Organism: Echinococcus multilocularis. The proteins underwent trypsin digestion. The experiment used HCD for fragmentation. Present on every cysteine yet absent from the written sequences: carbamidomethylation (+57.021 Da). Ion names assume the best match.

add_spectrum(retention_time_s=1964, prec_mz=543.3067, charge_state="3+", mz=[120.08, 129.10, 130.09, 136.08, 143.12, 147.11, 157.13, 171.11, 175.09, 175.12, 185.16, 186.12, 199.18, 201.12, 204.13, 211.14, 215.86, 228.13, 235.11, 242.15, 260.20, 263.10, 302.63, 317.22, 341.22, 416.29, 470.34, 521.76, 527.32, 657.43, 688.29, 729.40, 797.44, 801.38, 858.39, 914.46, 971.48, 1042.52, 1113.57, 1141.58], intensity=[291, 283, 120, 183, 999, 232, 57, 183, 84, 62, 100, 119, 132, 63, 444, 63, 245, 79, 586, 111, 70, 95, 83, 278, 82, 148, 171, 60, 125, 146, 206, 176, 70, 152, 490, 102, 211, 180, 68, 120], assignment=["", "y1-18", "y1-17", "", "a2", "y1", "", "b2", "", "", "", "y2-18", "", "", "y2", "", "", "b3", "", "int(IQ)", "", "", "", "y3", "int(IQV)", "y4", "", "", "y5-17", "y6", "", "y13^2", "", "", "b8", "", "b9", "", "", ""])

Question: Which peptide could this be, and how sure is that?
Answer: GLGTREEDIIQVIGK
Estimated confidence: 99%

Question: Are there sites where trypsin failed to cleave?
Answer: 1 found, after R5.

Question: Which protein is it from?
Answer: Annexin (EmuJ_000041300, A0A087VX61), residues 18 to 32.

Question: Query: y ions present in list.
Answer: y1, y2, y3, y4, y6 and y13.